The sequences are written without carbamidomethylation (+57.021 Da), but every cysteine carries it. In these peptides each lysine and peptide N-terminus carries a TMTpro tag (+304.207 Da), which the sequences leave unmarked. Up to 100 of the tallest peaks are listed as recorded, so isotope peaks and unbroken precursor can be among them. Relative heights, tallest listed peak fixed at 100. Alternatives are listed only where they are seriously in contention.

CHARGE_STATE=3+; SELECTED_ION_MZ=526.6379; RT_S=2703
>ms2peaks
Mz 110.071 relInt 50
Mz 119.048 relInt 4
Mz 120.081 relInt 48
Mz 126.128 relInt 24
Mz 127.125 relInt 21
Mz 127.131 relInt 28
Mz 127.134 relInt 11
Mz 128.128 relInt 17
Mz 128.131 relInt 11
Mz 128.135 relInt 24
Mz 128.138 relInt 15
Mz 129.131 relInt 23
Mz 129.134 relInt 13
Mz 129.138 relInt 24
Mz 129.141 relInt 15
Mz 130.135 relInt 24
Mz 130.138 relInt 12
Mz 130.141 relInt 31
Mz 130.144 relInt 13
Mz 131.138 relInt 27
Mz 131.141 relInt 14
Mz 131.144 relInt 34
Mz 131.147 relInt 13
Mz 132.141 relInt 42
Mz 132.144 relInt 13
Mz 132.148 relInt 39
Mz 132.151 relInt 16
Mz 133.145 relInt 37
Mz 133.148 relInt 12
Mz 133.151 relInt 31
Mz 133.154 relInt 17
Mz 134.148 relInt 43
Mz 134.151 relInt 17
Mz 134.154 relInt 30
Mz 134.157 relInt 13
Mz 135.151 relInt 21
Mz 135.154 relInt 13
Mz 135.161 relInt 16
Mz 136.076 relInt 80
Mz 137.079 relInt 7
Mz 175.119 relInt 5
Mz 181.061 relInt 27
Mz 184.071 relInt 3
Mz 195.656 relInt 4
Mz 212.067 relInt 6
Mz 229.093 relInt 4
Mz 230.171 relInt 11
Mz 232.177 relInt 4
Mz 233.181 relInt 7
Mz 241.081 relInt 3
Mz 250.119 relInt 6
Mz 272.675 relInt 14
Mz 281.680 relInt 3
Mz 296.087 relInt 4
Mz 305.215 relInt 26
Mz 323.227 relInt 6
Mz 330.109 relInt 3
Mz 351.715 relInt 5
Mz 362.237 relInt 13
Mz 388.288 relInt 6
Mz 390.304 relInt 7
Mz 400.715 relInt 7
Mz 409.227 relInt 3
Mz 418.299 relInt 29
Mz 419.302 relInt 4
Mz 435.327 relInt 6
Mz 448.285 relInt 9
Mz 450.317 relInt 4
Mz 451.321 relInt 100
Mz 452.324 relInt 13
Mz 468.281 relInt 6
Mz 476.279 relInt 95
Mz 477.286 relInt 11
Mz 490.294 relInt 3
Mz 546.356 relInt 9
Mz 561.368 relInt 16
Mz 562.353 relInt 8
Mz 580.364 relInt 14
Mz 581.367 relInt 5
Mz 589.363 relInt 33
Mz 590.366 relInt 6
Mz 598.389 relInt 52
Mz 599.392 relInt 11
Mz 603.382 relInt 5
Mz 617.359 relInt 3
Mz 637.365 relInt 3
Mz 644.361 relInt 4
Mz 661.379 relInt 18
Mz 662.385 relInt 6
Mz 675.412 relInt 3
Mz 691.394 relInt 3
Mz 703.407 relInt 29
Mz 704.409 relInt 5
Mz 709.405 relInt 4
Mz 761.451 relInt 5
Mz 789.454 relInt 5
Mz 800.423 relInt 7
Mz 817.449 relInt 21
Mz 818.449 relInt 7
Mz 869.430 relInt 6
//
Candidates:
* GNINNYFK - 99%
Modifications: only the fixed ones; Formula: C60[13C]14H114N14[15N]4O19; Error: +3.8 ppm; Share of listed intensity explained: 80%; Backbone bonds with an ion: 7 of 7; Protein match: Nucleosome-remodeling factor subunit BPTF (BPTF, Q12830); Protein positions: 834-841
Fragment matches: immonium F at 120.08, reporter ion at 126.13, reporter ion at 127.13, reporter ion at 127.13, reporter ion at 127.13, reporter ion at 128.13, reporter ion at 128.13, reporter ion at 128.14, reporter ion at 128.14, reporter ion at 129.13, reporter ion at 129.13, reporter ion at 129.14, reporter ion at 129.14, reporter ion at 130.14, reporter ion at 130.14, reporter ion at 130.14, reporter ion at 130.14, reporter ion at 131.14, reporter ion at 131.14, reporter ion at 131.14, reporter ion at 131.15, reporter ion at 132.14, reporter ion at 132.14, reporter ion at 132.15, reporter ion at 132.15, reporter ion at 133.15, reporter ion at 133.15, reporter ion at 133.15, reporter ion at 133.15, reporter ion at 134.15, reporter ion at 134.15, reporter ion at 134.15, reporter ion at 134.16, reporter ion at 135.15, reporter ion at 135.15, reporter ion at 135.16, immonium Y at 136.08, immonium Y+i at 137.08, NN internal at 229.09, tag ion at 305.22, b1 at 362.24, a2 at 448.29, y1 at 451.32, y1+i at 452.32, b2 at 476.28, b2+i at 477.29, a3 at 561.37, b3 at 589.36, b3+i at 590.37, y2 at 598.39, y2+i at 599.39, a4 at 675.41, b4 at 703.41, b4+i at 704.41, y3 at 761.45, prec(2+) at 789.45, b5-NH3 at 800.42, b5 at 817.45, b5+i at 818.45

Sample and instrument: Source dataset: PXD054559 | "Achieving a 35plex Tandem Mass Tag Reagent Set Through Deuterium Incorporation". The sample derives from Homo sapiens. Experimental condition: material: cells. Enzymatic digestion was performed using trypsin. Fragmentation by HCD.